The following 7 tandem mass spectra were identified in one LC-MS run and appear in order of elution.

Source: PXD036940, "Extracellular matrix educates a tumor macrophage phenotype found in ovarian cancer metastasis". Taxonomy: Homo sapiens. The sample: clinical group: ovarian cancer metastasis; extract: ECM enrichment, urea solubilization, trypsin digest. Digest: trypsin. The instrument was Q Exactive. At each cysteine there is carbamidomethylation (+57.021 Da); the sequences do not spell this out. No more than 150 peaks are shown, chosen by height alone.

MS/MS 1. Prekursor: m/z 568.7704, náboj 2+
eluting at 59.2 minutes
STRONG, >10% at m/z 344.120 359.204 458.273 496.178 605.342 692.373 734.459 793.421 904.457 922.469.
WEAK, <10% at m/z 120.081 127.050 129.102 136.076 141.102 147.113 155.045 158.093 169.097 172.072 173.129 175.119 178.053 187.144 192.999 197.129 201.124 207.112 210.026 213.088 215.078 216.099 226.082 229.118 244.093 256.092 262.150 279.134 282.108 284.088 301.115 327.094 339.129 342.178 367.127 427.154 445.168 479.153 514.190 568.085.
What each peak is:
  175.119 y1
  262.150 y2
  359.204 y3
  458.273 y4
  605.342 y5
  692.373 y6
  793.421 y7
  922.469 y8
  215.078 b2
  344.120 b3
  445.168 b4
  158.093 y1-17
  342.178 y3-17
  904.457 y8-18
  327.094 b3-17
  427.154 b4-18
  514.190 b5-18
  197.129 int. VP
  216.099 int. NE-28
  226.082 int. NE-18
  244.093 int. NE
  120.081 Imm-F
Peptide: (carb)-GNETSFVPSR (0.85)
PTMs: carbamylation on the N-terminus
Calculated monoisotopic mass: 1135.5258 Da
Matched intensity: 86%
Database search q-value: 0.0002
Organism: Homo sapiens

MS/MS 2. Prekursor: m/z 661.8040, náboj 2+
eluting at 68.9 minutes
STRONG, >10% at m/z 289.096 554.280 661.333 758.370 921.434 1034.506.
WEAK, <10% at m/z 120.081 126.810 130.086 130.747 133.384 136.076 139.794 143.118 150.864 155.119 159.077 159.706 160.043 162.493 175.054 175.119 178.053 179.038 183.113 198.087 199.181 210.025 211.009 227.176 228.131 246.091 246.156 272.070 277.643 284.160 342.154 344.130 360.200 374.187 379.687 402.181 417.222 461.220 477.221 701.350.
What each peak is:
  175.119 y1
  360.200 y3
  417.222 y4
  554.280 y5
  277.643 y5^2
  701.350 y6
  758.370 y7
  379.687 y7^2
  921.434 y8
  461.220 y8^2
  175.054 b1
  289.096 b2
  402.181 b3
  272.070 b2-17
  374.187 a3
  342.154 int. GFH
  120.081 Imm-F
  136.076 Imm-Y
Peptide: (carb)-MNLYGFHGGQR (0.85)
PTMs: carbamylation on the N-terminus
Calculated monoisotopic mass: 1321.5986 Da
Matched intensity: 84%
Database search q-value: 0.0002
Organism: Homo sapiens

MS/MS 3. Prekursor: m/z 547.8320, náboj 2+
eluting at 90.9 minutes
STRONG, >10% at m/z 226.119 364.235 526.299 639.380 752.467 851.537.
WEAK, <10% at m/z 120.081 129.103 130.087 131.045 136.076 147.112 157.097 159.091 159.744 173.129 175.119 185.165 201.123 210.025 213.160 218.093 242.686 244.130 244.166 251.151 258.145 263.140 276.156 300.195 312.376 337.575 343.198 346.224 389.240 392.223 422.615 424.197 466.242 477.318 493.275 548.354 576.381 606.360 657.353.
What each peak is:
  147.112 y1
  276.156 y2
  389.240 y3
  526.299 y4
  639.380 y5
  752.467 y6
  851.537 y7
  131.045 b1
  244.130 b2
  343.198 b3
  129.103 y1-18
  130.087 y1-17
  258.145 y2-18
  226.119 b2-18
  185.165 int. LV-28
  213.160 int. LV
  251.151 int. LH
  364.235 int. LLH
  477.318 int. LLHL
  493.275 int. LHLE
Peptide: (carb)-SLVLLHLEK (0.85)
PTMs: carbamylation on the N-terminus
Calculated monoisotopic mass: 1093.6495 Da
Matched intensity: 82%
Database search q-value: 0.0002
Organism: Homo sapiens

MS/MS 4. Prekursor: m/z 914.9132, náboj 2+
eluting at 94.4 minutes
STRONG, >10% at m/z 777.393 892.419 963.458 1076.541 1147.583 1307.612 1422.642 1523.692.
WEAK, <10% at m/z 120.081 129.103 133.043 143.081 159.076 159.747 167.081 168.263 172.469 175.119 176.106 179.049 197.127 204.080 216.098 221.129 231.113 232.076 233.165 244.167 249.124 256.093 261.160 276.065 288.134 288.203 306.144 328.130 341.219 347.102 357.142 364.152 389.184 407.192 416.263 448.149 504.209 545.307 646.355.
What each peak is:
  175.119 y1
  288.203 y2
  416.263 y3
  545.307 y4
  646.355 y5
  777.393 y6
  892.419 y7
  963.458 y8
  1076.541 y9
  1147.583 y10
  1307.612 y11
  1422.642 y12
  1523.692 y13
  159.076 b2
  306.144 b3
  407.192 b4
  288.134 b3-18
  389.184 b4-18
  504.209 b5-18
  204.080 int. CA-28
  221.129 int. TF-28
  231.113 int. TF-18
  232.076 int. CA
  249.124 int. TF
  276.065 int. DC
  347.102 int. DCA
  364.152 int. FTD
  448.149 int. TDCA
  120.081 Imm-F
  133.043 Imm-C(cam)
Peptide: GTFTDCALAN(deam)MTEQIR (0.99)
PTMs: deamidation on N10
Calculated monoisotopic mass: 1827.8131 Da
Matched intensity: 99%
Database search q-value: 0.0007
Organism: Homo sapiens

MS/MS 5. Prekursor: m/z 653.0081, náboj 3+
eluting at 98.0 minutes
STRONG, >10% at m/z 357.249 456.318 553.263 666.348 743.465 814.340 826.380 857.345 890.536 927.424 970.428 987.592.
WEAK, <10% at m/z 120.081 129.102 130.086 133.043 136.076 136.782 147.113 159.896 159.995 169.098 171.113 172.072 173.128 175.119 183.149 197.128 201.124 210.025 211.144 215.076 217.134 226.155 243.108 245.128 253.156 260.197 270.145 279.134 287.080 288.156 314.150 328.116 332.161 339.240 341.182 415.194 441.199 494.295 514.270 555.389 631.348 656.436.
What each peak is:
  147.113 y1
  260.197 y2
  357.249 y3
  456.318 y4
  555.389 y5
  656.436 y6
  743.465 y7
  890.536 y8
  987.592 y9
  494.295 y9^2
  314.150 b5^2
  857.345 b7
  970.428 b8
  129.102 y1-18
  130.086 y1-17
  339.240 y3-18
  287.080 b2-18
  173.128 int. TV-28
  183.149 int. LP-28
  197.128 int. VP
  201.124 int. TV
  211.144 int. LP
  217.134 int. PF-28
  226.155 int. PK
  245.128 int. PF
  270.145 int. STV-18
  288.156 int. STV
  328.116 int. PDD
  332.161 int. PFS
  341.182 int. KPD
  441.199 int. PDDL
  553.263 int. PKPDD
  631.348 int. PFSTVV
  666.348 int. PKPDDL
  120.081 Imm-F
  133.043 Imm-C(cam)
Peptide: (carb)-TCPKPDDLPFSTVVPLK (0.90)
PTMs: carbamylation on the N-terminus
Calculated monoisotopic mass: 1956.0026 Da
Matched intensity: 85%
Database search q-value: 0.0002
Organism: Homo sapiens

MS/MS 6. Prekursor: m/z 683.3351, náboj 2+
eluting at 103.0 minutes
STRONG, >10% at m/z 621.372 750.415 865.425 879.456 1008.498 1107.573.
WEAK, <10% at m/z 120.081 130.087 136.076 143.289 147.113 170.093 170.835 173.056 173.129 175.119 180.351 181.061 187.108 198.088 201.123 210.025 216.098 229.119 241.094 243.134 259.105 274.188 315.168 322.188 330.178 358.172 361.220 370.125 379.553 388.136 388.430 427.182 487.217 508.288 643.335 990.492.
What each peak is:
  175.119 y1
  274.188 y2
  361.220 y3
  508.288 y4
  621.372 y5
  750.415 y6
  879.456 y7
  1008.498 y8
  1107.573 y9
  259.105 b2
  358.172 b3
  487.217 b4
  990.492 y8-18
  241.094 b2-18
  330.178 a3
  187.108 int. SV
  201.123 int. VE-28
  229.119 int. VE
  243.134 int. EL
  370.125 int. EEE-18
  388.136 int. EEE
  120.081 Imm-F
Peptide: (carb)-SQVEEELFSVR (0.90)
PTMs: carbamylation on the N-terminus
Calculated monoisotopic mass: 1364.6572 Da
Matched intensity: 91%
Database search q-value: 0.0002
Organism: Homo sapiens

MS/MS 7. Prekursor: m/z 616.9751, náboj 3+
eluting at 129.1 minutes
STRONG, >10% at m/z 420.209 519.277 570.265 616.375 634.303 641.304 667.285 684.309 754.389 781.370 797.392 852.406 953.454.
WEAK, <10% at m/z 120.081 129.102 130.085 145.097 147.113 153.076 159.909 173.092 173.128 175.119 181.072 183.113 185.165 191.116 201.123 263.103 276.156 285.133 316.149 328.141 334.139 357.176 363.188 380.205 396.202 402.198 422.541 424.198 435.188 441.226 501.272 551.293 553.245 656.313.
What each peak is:
  147.113 y1
  276.156 y2
  363.188 y3
  420.209 y4
  519.277 y5
  634.303 y6
  781.370 y7
  852.406 y8
  953.454 y9
  181.072 b1
  328.141 b2
  441.226 b3
  570.265 b4
  684.309 b5
  797.392 b6
  129.102 y1-18
  130.085 y1-17
  173.092 y3-18^2
  402.198 y4-18
  501.272 y5-18
  667.285 b5-17
  153.076 a1
  656.313 a5
  173.128 int. VT-28
  183.113 int. VT-18
  201.123 int. VT
  263.103 int. FD
  334.139 int. AFD
  357.176 int. LEN
  435.188 int. TAFD
  120.081 Imm-F
Peptide: (carb)-HFLENLVTAFDVGSEK (0.90)
PTMs: carbamylation on the N-terminus
Calculated monoisotopic mass: 1847.9054 Da
Matched intensity: 85%
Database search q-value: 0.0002
Organism: Homo sapiens